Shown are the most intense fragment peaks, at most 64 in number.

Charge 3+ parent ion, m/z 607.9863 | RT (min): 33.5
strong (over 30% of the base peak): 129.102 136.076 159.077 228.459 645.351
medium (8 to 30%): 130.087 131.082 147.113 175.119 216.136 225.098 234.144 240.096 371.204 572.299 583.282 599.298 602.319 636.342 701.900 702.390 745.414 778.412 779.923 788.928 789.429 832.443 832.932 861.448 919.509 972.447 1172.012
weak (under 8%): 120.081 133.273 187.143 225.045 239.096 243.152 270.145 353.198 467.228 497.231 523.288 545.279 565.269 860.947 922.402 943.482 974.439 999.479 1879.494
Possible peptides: {"TGSSSLPGRPSVIPDHSK": "99%"}
Chemical formula: C77H128N24O27
Taxon: Homo sapiens
Residues the ladder does not order: P7-I13, P14-D15
Annotation: 147.113 y1; 234.144 y2; 371.204 y3; 583.282 y5; 645.351 y12++; 701.900 y13++; 745.414 y14++; 788.928 y15++; 832.443 y16++; 860.947 y17++; 159.077 b2; 129.102 y1-H2O; 130.087 y1-NH3; 216.136 y2-H2O; 353.198 y3-H2O; 565.269 y5-H2O; 778.412 y7-NH3; 636.342 y12-H2O++; 779.923 y15-H2O++; 131.082 a2; 602.319 prec-NH3+++; 225.098 HS internal; 861.448 y17++ isotope

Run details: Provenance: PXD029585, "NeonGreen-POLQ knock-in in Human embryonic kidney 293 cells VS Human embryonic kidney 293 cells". The sample under study is from Homo sapiens. Nuclear extracts (5 mg) immunoprecipitated with mNeonGreen-Trap magnetic agarose beads, on-bead trypsin/LysC digestion, C18 StageTip desalting; label-free nanoLC-MS/MS on Orbitrap Exploris 480. Proteins were cut into peptides with trypsin. Instrument: Orbitrap Exploris 480 (fragmentation by HCD).